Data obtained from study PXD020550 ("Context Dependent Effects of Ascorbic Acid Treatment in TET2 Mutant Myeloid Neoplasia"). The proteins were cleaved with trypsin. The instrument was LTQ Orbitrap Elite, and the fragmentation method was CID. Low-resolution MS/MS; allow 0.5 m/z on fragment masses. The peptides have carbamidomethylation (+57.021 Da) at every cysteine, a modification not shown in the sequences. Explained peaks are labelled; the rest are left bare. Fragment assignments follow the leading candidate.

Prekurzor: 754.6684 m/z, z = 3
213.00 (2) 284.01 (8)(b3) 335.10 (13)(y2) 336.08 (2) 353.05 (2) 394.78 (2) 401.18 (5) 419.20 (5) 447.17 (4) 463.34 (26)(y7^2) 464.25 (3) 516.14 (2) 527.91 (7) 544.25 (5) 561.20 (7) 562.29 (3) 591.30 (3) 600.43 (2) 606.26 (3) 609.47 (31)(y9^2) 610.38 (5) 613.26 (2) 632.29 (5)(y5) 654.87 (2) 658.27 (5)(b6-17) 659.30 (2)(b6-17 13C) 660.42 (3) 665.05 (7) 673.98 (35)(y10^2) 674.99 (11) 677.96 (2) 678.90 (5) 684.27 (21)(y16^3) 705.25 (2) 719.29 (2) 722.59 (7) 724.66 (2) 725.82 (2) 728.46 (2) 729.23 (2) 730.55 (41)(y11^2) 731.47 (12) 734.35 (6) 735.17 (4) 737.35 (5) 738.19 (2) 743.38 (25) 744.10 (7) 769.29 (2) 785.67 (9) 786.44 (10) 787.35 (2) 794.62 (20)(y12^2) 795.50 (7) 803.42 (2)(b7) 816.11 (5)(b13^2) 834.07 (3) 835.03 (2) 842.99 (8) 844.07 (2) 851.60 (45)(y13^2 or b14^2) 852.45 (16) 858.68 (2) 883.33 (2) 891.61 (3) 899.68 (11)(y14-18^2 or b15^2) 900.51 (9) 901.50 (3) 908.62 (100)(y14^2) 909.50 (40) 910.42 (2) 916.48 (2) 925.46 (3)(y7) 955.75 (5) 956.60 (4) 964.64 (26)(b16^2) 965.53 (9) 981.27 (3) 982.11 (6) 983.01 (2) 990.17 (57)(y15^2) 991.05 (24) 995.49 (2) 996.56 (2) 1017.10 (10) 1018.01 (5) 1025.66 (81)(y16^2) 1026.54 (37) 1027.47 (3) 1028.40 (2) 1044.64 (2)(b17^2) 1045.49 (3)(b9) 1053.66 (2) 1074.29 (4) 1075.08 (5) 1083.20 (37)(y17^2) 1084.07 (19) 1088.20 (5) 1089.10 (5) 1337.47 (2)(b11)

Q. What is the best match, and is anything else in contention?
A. PDAYNNQIEYEHRAPECR
Certainty: 99%
Also possible: none found

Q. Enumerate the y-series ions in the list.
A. y2, y5, y7, y9, y10, y11, y12, y14, y15, y16 and y17.

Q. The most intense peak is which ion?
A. Peak m/z 908.62 -> y14^2: the last 14 residues (NNQIEYEHRAPECR), charge 2+.